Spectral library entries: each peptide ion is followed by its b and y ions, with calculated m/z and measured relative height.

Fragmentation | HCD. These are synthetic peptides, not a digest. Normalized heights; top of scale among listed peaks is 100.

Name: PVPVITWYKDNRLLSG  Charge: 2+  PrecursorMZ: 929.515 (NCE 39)
197.1284	100	b2
294.1812	9	b3
393.2496	11	b4
659.3835	48	y6
774.4105	14	y7
902.5054	20	y8
1065.5687	28	y9
1251.6481	18	y10
1352.6957	30	y11
1465.7798	11	y12
1661.9010	8	y14

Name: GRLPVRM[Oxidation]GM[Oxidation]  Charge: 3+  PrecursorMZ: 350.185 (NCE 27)
166.0532	14	y1
212.6370	4	b4 2+
214.1299	17	b2
223.0747	5	y2
327.2139	100	b3
340.2217	35	b6 2+
361.6698	2	y6 2+
370.1101	2	y3
413.7394	12	b7 2+
424.2667	2	b4
442.2502	81	b8 2+
523.3351	4	b5
526.2112	28	y4
625.2796	4	y5

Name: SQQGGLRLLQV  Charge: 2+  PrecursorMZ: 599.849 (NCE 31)
118.0863	5	y1
216.0979	85	b2
246.1448	19	y2
344.1565	14	b3
359.2289	3	y3
364.1959	3	b7 2+
401.1779	2	b4
420.7379	5	b8 2+
458.1994	1	b5
472.3130	1	y4
477.2800	5	b9 2+
492.3035	4	y9 2+
541.3093	6	b10 2+
571.2834	1	b6
628.4141	12	y5
727.3846	11	b7
741.4981	6	y6
798.5196	18	y7
840.4686	13	b8
855.5411	96	y8
953.5527	44	b9
983.5997	100	y9
1081.6113	5	b10

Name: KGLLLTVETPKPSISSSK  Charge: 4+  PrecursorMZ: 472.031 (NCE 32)
147.1128	25	y1
186.1237	4	b2
204.6081	3	y4 2+
234.1448	14	y2
299.2078	15	b3
313.7154	4	b6 2+
321.1768	12	y3
353.1925	12	y7 2+
408.2089	33	y4
412.2918	79	b4
417.2400	12	y8 2+
465.7664	51	y9 2+
516.2902	71	y10 2+
521.2930	12	y5
525.3759	62	b5
580.8115	67	y11 2+
608.3250	7	y6
626.4236	53	b6
630.3457	41	y12 2+
680.8696	37	y13 2+
705.3777	100	y7
725.4920	17	b7
833.4727	8	y8
854.5346	4	b8
930.5255	22	y9
955.5823	4	b9
1031.5731	5	y10
1160.6157	3	y11

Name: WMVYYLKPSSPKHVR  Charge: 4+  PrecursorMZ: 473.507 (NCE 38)
175.1190	36	y1
206.1268	10	y3 2+
274.1874	13	y2
303.1751	3	y8 3+
318.1271	5	b2
318.7007	13	y5 2+
362.2166	10	y6 2+
405.7327	6	y7 2+
411.2463	34	y3
417.1955	2	b3
437.9226	3	y11 3+
454.2591	57	y8 2+
492.2770	4	y12 3+
518.3065	21	y9 2+
525.2998	1	y13 3+
539.3412	9	y4
574.8486	4	y10 2+
636.3940	30	y5
656.3802	10	y11 2+
723.4260	13	y6
737.9119	6	y12 2+
810.4581	24	y7
907.5108	100	y8
1035.6058	10	y9
1148.6898	3	y10

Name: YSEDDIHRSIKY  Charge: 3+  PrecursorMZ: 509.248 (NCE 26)
182.0812	11	y1
251.1026	8	b2
310.1761	4	y2
380.1452	1	b3
402.2298	1	y6 2+
458.7718	6	y7 2+
516.2853	4	y8 2+
573.7988	11	y9 2+
638.3200	40	y10 2+
666.3933	1	y5
672.8307	8	b11 2+
681.8361	100	y11 2+
803.4523	3	y6
916.5363	1	y7

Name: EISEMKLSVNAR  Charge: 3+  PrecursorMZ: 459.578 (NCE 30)
175.1190	11	y1
180.6031	1	y3 2+
230.1373	1	y4 2+
243.1339	5	b2
246.1561	7	y2
330.1660	1	b3
360.1990	44	y3
394.2429	27	y7 2+
459.2674	49	y4
459.7631	44	y8 2+
524.2844	9	y9 2+
546.2994	90	y5
567.8004	100	y10 2+
624.3425	4	y11 2+
659.3835	91	y6
787.4785	24	y7
918.5189	10	y8

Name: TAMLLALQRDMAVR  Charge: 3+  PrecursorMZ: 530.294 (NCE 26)
173.0921	22	b2
175.1190	4	y1
304.1326	9	b3
345.2245	4	y3
417.2166	4	b4
438.2294	1	y7 2+
476.2650	3	y4
494.7715	7	y8 2+
530.2900	92	y9 2+
530.3007	92	b5
586.8320	58	y10 2+
643.3741	56	y11 2+
708.8943	100	y12 2+
744.4129	11	y13 2+

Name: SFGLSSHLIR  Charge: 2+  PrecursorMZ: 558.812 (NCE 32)
175.1190	14	y1
235.1077	30	b2
288.2030	9	y2
292.1292	59	b3
313.1927	3	y5 2+
356.7086	14	y6 2+
401.2871	9	y3
405.2133	3	b4
413.2507	11	y7 2+
441.7614	46	y8 2+
492.2453	1	b5
515.2957	20	y9 2+
538.3460	13	y4
579.2773	1	b6
625.3780	27	y5
712.4100	89	y6
716.3362	2	b7
825.4941	14	y7
829.4203	3	b8
882.5156	100	y8
942.5043	1	b9
1029.5840	1	y9

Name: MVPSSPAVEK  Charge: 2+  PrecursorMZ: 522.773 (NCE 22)
147.1128	1	y1
231.1162	13	b2
276.1554	1	y2
328.1689	1	b3
407.7189	100	y8 2+
415.2010	1	b4
457.2531	1	y9 2+
543.3137	1	y5
630.3457	1	y6
717.3777	1	y7
814.4305	28	y8
913.4989	1	y9

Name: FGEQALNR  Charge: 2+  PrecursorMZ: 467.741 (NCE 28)
175.1190	24	y1
205.0972	54	b2
289.1619	32	y2
301.1745	6	y5 2+
334.1397	26	b3
394.2065	7	y7 2+
402.2459	48	y3
462.1983	12	b4
473.2831	88	y4
533.2354	7	b5
601.3416	70	y5
730.3842	45	y6
787.4057	100	y7

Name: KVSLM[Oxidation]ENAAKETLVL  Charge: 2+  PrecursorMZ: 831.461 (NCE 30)
132.1019	10	y1
228.1707	53	b2
231.1703	32	y2
315.2027	15	b3
428.2867	17	b4
445.2260	8	b8 2+
575.3221	10	b5
609.3134	54	b11 2+
659.8372	71	b12 2+
704.3647	15	b6
716.3792	100	b13 2+
765.9135	94	b14 2+
818.4077	19	b7
889.4448	40	b8
960.4819	91	b9
1087.5994	8	y10
1088.5769	33	b10
1217.6195	17	b11

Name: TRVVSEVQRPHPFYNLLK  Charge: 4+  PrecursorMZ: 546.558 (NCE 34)
147.1128	17	y1
244.1656	1	y4 2+
258.1561	2	b2
260.1969	5	y2
272.1661	1	b5 2+
357.2245	2	b3
430.5739	3	b11 3+
447.7578	29	y7 2+
456.2929	2	b4
462.9249	1	b12 3+
487.3239	2	y4
504.6209	1	y12 3+
511.9477	7	b13 3+
528.3015	9	b9 2+
543.3250	2	b5
566.3021	11	b14 3+
576.8278	3	b10 2+
604.3164	38	b15 3+
642.0111	8	b16 3+
642.6914	3	y16 3+
645.3573	100	b11 2+
650.3872	13	y5
672.3675	10	b6
706.8935	2	y11 2+
756.4277	1	y12 2+
767.4178	6	b13 2+
771.4359	4	b7
797.4556	12	y6
820.9490	1	y13 2+
848.9495	5	b14 2+
864.4650	3	y14 2+
894.5084	4	y7
905.9710	20	b15 2+
962.5131	3	b16 2+